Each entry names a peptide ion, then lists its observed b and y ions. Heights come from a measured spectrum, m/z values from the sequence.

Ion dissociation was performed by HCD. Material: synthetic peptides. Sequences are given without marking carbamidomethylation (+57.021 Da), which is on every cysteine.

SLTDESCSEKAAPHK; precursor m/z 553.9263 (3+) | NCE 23
    mass=201.123, height=190 <b2>
    mass=302.171, height=30 <b3>
    mass=557.769, height=40 <y10++>
    mass=622.290, height=60 <y11++>
    mass=679.804, height=150 <y12++>
    mass=730.328, height=999 <y13++>

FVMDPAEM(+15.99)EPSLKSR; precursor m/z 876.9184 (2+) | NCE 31
    mass=175.119, height=30 <y1>
    mass=247.144, height=559 <b2>
    mass=262.151, height=120 <y2>
    mass=390.246, height=70 <y3>
    mass=493.212, height=120 <b4>
    mass=546.771, height=40 <y9++>
    mass=582.290, height=40 <y10++>
    mass=630.816, height=999 <y11++>
    mass=687.415, height=480 <y6>
    mass=688.330, height=90 <y12++>
    mass=753.850, height=140 <y13++>
    mass=790.344, height=30 <b7>
    mass=816.457, height=150 <y7>
    mass=963.493, height=150 <y8>
    mass=1092.535, height=110 <y9>
    mass=1163.573, height=90 <y10>
    mass=1260.625, height=390 <y11>
    mass=1375.652, height=80 <y12>
    mass=1506.693, height=30 <y13>

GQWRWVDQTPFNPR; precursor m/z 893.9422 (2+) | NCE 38
    mass=175.119, height=160 <y1>
    mass=186.087, height=240 <b2>
    mass=272.172, height=400 <y2>
    mass=372.167, height=90 <b3>
    mass=386.215, height=70 <y3>
    mass=528.268, height=250 <b4>
    mass=533.283, height=30 <y4>
    mass=579.278, height=30 <b9++>
    mass=630.336, height=380 <y5>
    mass=708.363, height=60 <y11++>
    mass=714.347, height=70 <b5>
    mass=731.383, height=110 <y6>
    mass=801.402, height=40 <y12++>
    mass=813.415, height=80 <b6>
    mass=859.442, height=759 <y7>
    mass=928.442, height=999 <b7>
    mass=974.469, height=310 <y8>
    mass=1056.501, height=120 <b8>
    mass=1073.537, height=220 <y9>
    mass=1157.549, height=190 <b9>
    mass=1259.617, height=320 <y10>
    mass=1401.670, height=60 <b11>
    mass=1515.713, height=130 <b12>